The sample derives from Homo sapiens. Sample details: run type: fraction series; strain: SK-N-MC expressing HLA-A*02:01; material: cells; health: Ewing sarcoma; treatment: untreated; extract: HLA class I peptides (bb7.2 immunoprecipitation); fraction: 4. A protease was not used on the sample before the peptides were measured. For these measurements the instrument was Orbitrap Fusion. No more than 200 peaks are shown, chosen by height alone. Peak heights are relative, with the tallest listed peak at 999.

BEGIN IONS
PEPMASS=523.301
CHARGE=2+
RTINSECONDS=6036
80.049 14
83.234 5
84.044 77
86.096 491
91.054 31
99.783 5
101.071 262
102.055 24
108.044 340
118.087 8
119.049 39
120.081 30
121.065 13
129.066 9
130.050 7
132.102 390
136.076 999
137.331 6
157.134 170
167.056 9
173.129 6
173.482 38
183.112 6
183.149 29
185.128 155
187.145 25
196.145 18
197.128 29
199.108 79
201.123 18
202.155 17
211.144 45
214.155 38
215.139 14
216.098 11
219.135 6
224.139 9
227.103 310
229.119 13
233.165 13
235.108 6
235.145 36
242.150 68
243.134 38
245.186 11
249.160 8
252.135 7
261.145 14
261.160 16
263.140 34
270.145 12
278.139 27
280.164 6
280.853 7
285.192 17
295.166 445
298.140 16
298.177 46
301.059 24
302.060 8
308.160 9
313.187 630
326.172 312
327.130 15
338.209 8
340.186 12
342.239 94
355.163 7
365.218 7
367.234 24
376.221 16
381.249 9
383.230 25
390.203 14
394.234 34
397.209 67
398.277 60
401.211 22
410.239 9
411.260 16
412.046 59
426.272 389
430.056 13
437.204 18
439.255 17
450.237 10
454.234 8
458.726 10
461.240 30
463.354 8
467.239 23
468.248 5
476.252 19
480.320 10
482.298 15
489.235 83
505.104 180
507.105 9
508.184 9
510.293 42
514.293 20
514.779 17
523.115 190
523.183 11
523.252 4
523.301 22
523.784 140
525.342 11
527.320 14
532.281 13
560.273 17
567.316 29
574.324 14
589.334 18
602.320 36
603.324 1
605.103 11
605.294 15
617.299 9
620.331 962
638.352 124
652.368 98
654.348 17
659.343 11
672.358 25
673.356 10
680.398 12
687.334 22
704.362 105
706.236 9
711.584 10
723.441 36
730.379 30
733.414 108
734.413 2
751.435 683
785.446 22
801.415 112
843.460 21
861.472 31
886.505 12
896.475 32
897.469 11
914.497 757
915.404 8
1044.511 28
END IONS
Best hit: ALQIPEVYL
ID confidence: 99%
Elemental formula: C50H80N10O14; Bonds covered: 6 of 8; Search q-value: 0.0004; Taxon: Homo sapiens; Precursor neutral mass: 1044.587 Da
Marked peaks: 84.044: imm(E-H2O); 86.096: imm(L/I); 101.071: imm(Q); 102.055: imm(E); 132.102: y(1); 136.076: imm(Y); 157.134: a(2); 183.149: internal IP-CO; 185.128: b(2); 199.108: internal PE-CO; 201.123: internal EV-CO; 211.144: internal IP; 214.155: internal LQ-CO; 227.103: internal PE; 229.119: internal EV; 235.145: internal VY-CO; 242.150: internal LQ; 263.140: internal VY; 285.192: a(3); 295.166: y(2); 308.160: internal PEV-H2O; 313.187: b(3); 326.172: internal PEV; 340.186: internal IPE; 376.221: y(3)-H2O; 394.234: y(3); 398.277: a(4); 426.272: b(4); 439.255: internal IPEV; 468.248: internal QIPE; 489.235: internal PEVY; 514.293: parent-H2O^2; 523.301: parent^2; 602.320: y(5)-H2O; 603.324: y(5)-H2O+i; 620.331: y(5); 652.368: b(6); 723.441: a(7); 733.414: y(6); 734.413: y(6)+i; 751.435: b(7); 843.460: y(7)-H2O; 861.472: y(7); 886.505: a(8); 914.497: b(8)
Looks chimeric with: FLETNVPLL, charge 2, m/z 523.30; its peaks: 245.186: y(2); 261.160: b(2); 342.239: y(3); 390.203: b(3); 605.294: b(5); 704.362: b(6); 785.446: y(7); 801.415: b(7)